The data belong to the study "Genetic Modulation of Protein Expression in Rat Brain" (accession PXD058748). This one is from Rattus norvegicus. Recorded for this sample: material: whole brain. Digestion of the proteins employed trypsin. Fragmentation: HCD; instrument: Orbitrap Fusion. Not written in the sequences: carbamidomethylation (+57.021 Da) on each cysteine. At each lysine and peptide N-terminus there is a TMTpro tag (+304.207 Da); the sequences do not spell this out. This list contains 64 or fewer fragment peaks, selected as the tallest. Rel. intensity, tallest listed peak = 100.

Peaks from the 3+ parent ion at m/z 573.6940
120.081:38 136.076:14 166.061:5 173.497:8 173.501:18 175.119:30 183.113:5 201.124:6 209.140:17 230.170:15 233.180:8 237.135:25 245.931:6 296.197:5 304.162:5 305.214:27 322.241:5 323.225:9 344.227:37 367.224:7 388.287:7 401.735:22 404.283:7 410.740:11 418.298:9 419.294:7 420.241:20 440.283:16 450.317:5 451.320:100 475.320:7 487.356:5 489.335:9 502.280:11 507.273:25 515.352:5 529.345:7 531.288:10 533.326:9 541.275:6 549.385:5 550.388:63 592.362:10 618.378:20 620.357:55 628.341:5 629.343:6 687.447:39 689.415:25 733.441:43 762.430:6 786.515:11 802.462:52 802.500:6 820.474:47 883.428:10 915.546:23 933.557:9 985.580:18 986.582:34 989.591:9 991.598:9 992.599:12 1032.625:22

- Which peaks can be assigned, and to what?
  451.320 [y1 +K], 550.388 [y2 +V], 687.447 [y3 +H], 344.227 [y3++], 786.515 [y4 +V], 420.241 [b1 +D], 507.273 [b2 +S], 620.357 [b3 +I], 733.441 [b4 +L], 820.474 [b5 +S], 933.557 [b6 +I], 1032.625 [b7 +V], 802.462 [b5-H2O], 915.546 [b6-H2O], 592.362 [a3], 183.113 [int SI-H2O], 201.124 [int SI], 209.140 [int VH-CO], 237.135 [int VH], 305.214 [whole tag]

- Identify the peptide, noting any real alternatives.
  DSILSIVHVK
Chance of being right: 0.99
Not ruled out: none

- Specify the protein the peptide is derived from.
  C-Jun-amino-terminal kinase-interacting protein 4 (Spag9, A0A0G2K6E8), residues 1005 to 1014; number of other genes with the same peptide: 1.

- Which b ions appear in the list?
  b1, b2, b3, b4, b5, b6 and b7.

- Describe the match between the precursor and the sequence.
  The m/z calculates to 573.6935, so the error is +0.8 ppm.

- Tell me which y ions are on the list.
  y1, y2, y3 and y4.